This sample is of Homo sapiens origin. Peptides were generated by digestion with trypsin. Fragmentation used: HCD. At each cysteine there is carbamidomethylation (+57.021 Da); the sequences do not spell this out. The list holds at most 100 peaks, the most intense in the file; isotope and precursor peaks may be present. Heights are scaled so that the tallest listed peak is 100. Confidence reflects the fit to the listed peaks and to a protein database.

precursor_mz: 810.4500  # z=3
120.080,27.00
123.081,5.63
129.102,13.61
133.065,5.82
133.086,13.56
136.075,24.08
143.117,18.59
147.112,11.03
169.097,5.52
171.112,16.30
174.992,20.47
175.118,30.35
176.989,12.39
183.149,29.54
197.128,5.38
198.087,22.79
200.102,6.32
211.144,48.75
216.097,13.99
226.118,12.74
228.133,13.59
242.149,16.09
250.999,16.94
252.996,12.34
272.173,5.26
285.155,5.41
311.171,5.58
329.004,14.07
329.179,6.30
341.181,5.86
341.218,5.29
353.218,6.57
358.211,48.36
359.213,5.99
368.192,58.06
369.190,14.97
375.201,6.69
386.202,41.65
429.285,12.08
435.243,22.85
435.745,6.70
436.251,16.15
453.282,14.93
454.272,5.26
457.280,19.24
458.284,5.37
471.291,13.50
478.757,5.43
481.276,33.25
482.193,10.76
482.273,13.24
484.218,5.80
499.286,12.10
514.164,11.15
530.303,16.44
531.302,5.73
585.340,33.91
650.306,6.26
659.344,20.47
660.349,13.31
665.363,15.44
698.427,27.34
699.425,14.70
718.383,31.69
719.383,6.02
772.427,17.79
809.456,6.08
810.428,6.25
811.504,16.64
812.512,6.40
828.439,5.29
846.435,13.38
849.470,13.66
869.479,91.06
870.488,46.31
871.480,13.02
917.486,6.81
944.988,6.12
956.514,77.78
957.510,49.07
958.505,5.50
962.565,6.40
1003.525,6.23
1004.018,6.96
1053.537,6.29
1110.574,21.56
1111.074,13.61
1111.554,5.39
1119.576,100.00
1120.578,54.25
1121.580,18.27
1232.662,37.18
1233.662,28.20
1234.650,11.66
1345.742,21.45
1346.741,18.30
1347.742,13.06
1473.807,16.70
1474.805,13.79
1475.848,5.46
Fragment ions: [(120.08, "imm(F)"), (136.08, "imm(Y)"), (143.12, "a2"), (171.11, "b2"), (175.12, "y1"), (183.15, "int. IP-28"), (198.09, "int. NT-18"), (211.14, "int. IP"), (216.10, "int. NT"), (228.13, "int. LN"), (242.15, "int. IQ"), (285.16, "b3"), (311.17, "int. LNT-18"), (329.18, "int. LNT"), (358.21, "int. PLF"), (359.21, "int. PLF+i"), (368.19, "b4-18"), (386.20, "b4"), (435.24, "y7(2+)"), (435.75, "y7(2+)+i"), (457.28, "int. PLFV"), (458.28, "int. PLFV+i"), (471.29, "a5"), (478.76, "y8(2+)"), (481.28, "b5-18"), (499.29, "b5"), (530.30, "y4"), (531.30, "y4+i"), (659.34, "y5"), (660.35, "y5+i"), (772.43, "y6"), (869.48, "y7"), (870.49, "y7+i"), (956.51, "y8"), (957.51, "y8+i"), (958.51, "y8+2i"), (1119.58, "y9"), (1120.58, "y9+i"), (1121.58, "y9+2i"), (1232.66, "y10"), (1233.66, "y10+i"), (1345.74, "y11"), (1346.74, "y11+i"), (1347.74, "y11+2i")]
Sequence: GLNTIPLFVQ[Deamidated]LLYSPIENIQR, 0.75; GLNTIPLFVQLLYSPIENIQR as its M+1 isotope, 0.20
Protein match: Catenin beta-1 (CTNNB1, P35222)
Species: Homo sapiens
Observed mass: 2428.328 Da